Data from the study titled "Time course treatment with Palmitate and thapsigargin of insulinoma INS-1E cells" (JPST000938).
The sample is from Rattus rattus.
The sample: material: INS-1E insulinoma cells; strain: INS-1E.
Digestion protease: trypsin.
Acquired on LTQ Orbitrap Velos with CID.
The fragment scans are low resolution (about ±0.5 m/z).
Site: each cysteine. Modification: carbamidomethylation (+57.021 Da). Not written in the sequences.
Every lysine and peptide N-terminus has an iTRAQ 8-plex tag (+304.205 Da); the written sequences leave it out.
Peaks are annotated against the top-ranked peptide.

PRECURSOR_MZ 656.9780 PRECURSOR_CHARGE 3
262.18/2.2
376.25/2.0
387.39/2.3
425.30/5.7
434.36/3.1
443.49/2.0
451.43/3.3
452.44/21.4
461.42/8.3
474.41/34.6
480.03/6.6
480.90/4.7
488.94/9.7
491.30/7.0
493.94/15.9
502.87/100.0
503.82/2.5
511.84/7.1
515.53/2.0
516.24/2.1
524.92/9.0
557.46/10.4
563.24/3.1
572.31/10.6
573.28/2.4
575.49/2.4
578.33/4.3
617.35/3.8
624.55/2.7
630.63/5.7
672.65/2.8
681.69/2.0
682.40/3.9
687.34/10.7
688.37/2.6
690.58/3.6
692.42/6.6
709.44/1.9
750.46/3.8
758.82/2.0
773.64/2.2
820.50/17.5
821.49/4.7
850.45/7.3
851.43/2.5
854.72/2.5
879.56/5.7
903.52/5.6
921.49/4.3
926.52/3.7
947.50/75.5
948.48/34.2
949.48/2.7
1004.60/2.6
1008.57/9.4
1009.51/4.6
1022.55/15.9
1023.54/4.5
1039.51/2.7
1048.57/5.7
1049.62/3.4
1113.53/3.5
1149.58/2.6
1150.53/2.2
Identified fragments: b(8)-18^2 = 502.87, y(7) = 947.50, y(7)^2 = 474.41, y(7)+i = 948.48, b(7)-18^2 = 452.44, b(6) = 820.50, b(8) = 1022.55, y(5) = 687.34, y(4) = 572.31, y(8)^2 = 524.92, b(7)^2 = 461.42, y(6) = 850.45, b(8)^2 = 511.84, b(2) = 491.30, b(5) = 692.42, y(3) = 425.30, y(8) = 1048.57, b(7)-18 = 903.52, b(6)+i = 821.49, b(8)+i = 1023.54, b(7) = 921.49, b(3) = 578.33, b(4)-18 = 617.35, y(8)+i = 1049.62, y(5)+i = 688.37, b(8)-18 = 1004.60, y(9) = 1149.58, y(6)+i = 851.43, y(4)+i = 573.28, y(9)^2 = 575.49, y(2) = 262.18, y(9)+i = 1150.53
Potential peptides: {"GESGGQTTPYDFYSR": "99%"}
Precursor error: -2.3 ppm | Matched intensity: 76% | Observed mass: 1967.912 Da